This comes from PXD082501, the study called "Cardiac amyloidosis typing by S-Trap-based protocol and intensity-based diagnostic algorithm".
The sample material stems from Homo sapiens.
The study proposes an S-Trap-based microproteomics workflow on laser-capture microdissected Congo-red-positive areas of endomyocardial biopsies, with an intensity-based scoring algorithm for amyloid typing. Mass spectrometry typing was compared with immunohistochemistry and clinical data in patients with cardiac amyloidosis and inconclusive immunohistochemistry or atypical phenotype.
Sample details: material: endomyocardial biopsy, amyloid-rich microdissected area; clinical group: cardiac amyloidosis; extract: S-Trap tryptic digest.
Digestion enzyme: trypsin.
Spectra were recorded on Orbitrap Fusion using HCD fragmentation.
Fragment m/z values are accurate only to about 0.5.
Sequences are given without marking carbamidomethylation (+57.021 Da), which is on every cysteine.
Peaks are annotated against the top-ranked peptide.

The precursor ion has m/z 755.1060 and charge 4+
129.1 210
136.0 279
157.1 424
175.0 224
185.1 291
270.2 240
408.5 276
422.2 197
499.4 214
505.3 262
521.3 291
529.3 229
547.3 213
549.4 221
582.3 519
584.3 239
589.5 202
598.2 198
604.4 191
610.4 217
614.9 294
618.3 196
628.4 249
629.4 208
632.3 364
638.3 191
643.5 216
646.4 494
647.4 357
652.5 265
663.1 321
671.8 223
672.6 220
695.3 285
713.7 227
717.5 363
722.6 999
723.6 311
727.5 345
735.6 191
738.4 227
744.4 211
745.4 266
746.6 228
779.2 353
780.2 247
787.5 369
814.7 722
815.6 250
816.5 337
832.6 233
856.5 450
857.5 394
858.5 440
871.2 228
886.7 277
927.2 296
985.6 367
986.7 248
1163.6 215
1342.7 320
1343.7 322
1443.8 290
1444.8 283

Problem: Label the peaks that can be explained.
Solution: 505.3 [y4], 652.5 [y5 +F], 856.5 [y7 +GF], 985.6 [y8 +E], 614.9 [y10(2+) +NE], 643.5 [y11(2+) +G], 1342.7 [y12 +G], 671.8 [y12(2+)], 1443.8 [y13 +T], 779.2 [y14(2+) +I], 814.7 [y15(2+) +A], 871.2 [y16(2+) +L], 547.3 [b6], 646.4 [b7 +V], 129.1 [y1-H2O], 529.3 [b6-H2O], 628.4 [b7-H2O], 886.7 [b19-H2O(2+)], 722.6 [y13(2+) or b15-H2O(2+)], 986.7 [y8 M+1], 1343.7 [y12 M+1], 1444.8 [y13 M+1]

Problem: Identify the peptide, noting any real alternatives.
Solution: M[Oxidation]GPSSAVPGDSM[Oxidation]QLAITGGNEEGFFTTRK (almost certain)

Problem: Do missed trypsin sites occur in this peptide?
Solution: Count: 1. Location: after R28.

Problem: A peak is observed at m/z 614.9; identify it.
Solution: m/z 614.9: y10(2+), the last 10 residues (NEEGFFTTRK), charge 2+.

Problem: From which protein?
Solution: Isoform C of Fibulin-1 (FBLN1, P23142-4), residues 606 to 634.

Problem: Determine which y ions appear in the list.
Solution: y4, y5, y7, y8, y10, y11, y12, y13, y14, y15 and y16.